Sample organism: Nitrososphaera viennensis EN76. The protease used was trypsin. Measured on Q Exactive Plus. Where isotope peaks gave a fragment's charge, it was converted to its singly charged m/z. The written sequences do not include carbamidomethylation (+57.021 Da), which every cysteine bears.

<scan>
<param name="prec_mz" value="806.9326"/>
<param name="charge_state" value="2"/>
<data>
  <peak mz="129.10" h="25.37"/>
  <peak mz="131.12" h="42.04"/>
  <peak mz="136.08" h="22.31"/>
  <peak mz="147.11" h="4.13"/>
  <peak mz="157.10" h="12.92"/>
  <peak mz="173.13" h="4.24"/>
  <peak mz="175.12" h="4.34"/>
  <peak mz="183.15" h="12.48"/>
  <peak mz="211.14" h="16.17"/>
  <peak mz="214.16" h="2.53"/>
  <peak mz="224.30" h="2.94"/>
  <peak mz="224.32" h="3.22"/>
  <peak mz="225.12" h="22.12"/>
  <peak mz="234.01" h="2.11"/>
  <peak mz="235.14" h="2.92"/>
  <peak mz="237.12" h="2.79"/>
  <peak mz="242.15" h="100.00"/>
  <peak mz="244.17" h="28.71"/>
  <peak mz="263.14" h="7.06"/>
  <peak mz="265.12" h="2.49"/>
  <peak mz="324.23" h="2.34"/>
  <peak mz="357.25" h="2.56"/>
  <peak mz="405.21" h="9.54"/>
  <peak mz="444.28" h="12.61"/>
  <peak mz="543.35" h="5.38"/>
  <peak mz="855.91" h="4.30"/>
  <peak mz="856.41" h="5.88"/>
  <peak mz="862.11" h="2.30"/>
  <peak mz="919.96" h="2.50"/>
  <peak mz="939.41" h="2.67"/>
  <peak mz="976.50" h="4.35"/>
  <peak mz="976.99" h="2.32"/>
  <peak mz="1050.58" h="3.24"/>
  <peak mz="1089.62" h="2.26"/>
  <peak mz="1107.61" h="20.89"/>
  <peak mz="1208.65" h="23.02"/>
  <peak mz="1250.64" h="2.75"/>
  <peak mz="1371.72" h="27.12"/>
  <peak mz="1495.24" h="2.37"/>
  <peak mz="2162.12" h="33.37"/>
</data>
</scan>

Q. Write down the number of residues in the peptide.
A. Residue count: 15.

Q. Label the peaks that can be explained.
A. y1+ = 147.11, y2+ = 244.17, y3+ = 357.25, y4+ = 444.28, y5+ = 543.35, y10+ = 1050.58, y11+ = 1107.61, y12+ = 1208.65, y13+ = 1371.72, b2+ = 242.15, b3+ = 405.21, y1-H2O+ = 129.10, b2-NH3+ = 225.12, b9-H2O+ = 939.41, a2+ = 214.16, int LP-CO = 183.15, int LP = 211.14, int YT-CO = 237.12, int YT = 265.12, Imm-Y = 136.08

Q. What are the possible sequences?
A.
  LQYTGGSSYIVSLPK (confident)

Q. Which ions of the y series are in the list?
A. y1, y2, y3, y4, y5, y10, y11, y12 and y13.